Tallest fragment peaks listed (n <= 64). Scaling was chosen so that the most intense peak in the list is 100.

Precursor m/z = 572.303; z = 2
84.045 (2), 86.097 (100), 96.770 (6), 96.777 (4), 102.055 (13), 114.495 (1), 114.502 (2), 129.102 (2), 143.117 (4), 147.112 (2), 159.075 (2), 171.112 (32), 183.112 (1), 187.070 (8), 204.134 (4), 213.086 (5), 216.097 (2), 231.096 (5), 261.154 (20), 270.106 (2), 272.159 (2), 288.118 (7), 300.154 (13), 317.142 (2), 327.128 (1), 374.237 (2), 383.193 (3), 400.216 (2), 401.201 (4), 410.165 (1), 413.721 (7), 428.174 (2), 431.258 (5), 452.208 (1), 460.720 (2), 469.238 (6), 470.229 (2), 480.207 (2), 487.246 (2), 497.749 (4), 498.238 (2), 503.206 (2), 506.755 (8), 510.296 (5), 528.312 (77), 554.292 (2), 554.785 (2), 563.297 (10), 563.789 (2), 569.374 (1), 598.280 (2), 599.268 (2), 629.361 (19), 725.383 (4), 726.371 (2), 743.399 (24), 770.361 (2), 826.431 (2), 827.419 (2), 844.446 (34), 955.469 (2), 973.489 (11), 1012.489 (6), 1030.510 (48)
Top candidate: IGETNTPGLGGK
ID confidence: firm
Molecular formula: C48H82N14O18; Calculated mass: 1142.5932 Da; Intensity explained: 90%; Neutral mass: 1142.591 Da; Termini: one end was not made by the enzyme; Order not fixed by the main ion series: none
Fragment annotation:
m/z 147.112: y1
m/z 204.134: y2
m/z 261.154: y3
m/z 374.237: y4
m/z 431.258: y5
m/z 528.312: y6
m/z 629.361: y7
m/z 743.399: y8
m/z 844.446: y9
m/z 973.489: y10
m/z 487.246: y10 2+
m/z 1030.510: y11
m/z 171.112: b2
m/z 300.154: b3
m/z 401.201: b4
m/z 770.361: b8
m/z 129.102: y1-H2O
m/z 725.383: y8-H2O
m/z 726.371: y8-NH3
m/z 826.431: y9-H2O
m/z 827.419: y9-NH3
m/z 413.721: y9-H2O 2+
m/z 955.469: y10-H2O
m/z 506.755: y11-H2O 2+
m/z 383.193: b4-H2O
m/z 598.280: b6-H2O
m/z 599.268: b6-NH3
m/z 143.117: a2
m/z 272.159: a3
m/z 563.297: parent-H2O 2+
m/z 563.789: parent-NH3 2+
m/z 159.075: int. GE-CO
m/z 187.070: int. GE
m/z 213.086: int. ET-H2O
m/z 216.097: int. TN
m/z 231.096: int. ET
m/z 270.106: int. GET-H2O
m/z 288.118: int. GET
m/z 317.142: int. TNT
m/z 84.045: Imm-E-H2O
m/z 86.097: Imm-L/I
m/z 102.055: Imm-E

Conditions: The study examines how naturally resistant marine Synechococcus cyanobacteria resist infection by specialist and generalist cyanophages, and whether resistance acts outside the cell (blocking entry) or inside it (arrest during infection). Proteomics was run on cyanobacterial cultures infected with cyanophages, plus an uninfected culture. Conditions of this sample: organism: Synechococcus; treatment: cyanophage infection. Digested with trypsin. Spectra from Q Exactive, fragmentation method HCD.